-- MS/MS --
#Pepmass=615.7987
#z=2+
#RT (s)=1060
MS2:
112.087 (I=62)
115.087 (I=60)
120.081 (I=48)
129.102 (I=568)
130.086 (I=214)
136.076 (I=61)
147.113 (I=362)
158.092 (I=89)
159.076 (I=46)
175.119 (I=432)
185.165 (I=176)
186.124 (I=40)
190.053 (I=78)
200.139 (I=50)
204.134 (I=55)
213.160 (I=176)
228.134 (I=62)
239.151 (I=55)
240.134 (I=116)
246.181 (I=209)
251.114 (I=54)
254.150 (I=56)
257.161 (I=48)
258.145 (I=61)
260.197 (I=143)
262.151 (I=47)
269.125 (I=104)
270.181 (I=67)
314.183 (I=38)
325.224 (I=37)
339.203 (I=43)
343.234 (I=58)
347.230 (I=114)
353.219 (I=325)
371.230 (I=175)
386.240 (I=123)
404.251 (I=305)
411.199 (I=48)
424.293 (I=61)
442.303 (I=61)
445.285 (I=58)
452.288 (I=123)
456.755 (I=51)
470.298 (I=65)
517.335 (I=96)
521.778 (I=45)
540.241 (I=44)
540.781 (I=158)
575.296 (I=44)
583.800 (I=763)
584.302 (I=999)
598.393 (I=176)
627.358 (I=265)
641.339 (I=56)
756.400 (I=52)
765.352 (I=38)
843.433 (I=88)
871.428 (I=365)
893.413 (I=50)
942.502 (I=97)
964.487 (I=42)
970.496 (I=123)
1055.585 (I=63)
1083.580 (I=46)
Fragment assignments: y1 (175.119); y7 (627.358); y7++ (314.183); y8 (756.400); y9++ (456.755); b1 (190.053); y1-NH3 (158.092); y2-NH3 (257.161); b3-CH4SO (411.199); b4-CH4SO (540.241); b7-CH4SO (765.352); b9-CH4SO (893.413); p-CH4SO++ (583.800); imm. R-NH3 (112.087); p-CH4SO++ iso1 (584.302)
Peptide matches:
  (ac)-M(ox)EREPGAAGVR (prob. 0.90)
Mods: acetylation on the N-terminus and oxidation on M1; Formula: C49H83N17O18S; Error: +0.5 ppm; Bond coverage: 5 of 10; From protein: Nucleolar complex protein 4 homolog (NOC4L, Q9BVI4); Position in protein: 1-11; Species: Homo sapiens; Measured neutral mass: 1229.583 Da

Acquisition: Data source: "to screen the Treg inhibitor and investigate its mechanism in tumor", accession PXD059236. The sample was taken from Homo sapiens. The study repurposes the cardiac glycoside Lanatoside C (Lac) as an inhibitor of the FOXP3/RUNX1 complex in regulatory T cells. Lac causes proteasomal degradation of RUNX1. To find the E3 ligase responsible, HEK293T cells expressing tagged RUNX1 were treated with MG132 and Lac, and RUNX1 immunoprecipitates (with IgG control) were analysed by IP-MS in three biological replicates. Recorded for this sample: strain: HEK293T expressing RUNX1-Clu-Myc; genotype: overexpression of RUNX1-Clu-Myc; treatment: MG132 then Lanatoside C; dose: MG132 5 µM; time: MG132 1 h, then Lanatoside C 6 h. Proteins were cut into peptides with trypsin. Fragment spectra were generated by HCD and measured on Orbitrap Fusion Lumos.